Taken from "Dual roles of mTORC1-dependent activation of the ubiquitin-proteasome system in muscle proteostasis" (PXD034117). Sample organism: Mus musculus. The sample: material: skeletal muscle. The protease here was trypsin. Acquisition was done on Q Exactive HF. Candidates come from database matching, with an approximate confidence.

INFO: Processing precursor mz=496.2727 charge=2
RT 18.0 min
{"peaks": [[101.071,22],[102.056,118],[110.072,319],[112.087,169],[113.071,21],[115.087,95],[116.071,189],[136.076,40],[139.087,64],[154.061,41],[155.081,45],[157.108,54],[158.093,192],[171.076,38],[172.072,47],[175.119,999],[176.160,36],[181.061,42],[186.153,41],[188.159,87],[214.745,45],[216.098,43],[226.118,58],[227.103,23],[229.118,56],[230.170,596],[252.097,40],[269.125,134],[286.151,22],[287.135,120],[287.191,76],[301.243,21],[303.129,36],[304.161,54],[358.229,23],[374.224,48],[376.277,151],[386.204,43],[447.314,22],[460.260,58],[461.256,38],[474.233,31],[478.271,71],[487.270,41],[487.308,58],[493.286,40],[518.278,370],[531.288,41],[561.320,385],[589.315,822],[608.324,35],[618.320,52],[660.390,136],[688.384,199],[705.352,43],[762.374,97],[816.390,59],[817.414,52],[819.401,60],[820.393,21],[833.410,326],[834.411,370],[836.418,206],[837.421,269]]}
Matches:
1. [+229.1629]-GSINSER (0.95)
Elemental formula: C37[13C]4H71N12[15N]O15 | Error: +1.1 ppm | Bonds covered: 5 of 6 | Source protein: LEK1 (Cenpf, Q155P7) | Observed mass: 990.531 Da | Order taken from the database: N4-S5
Peak identities:
imm E: 102.056
imm R-NH3: 112.087
y1-H2O+: 157.108
y1-NH3+: 158.093
y1+: 175.119
cleaved tag: 230.170
y2-H2O+: 286.151
y2-NH3+: 287.135
b1+: 287.191
y2+: 304.161
b2+: 374.224
parent-H2O++: 487.270
b3+: 487.308
y5+: 618.320
a5+: 660.390
b5+: 688.384
y6+: 705.352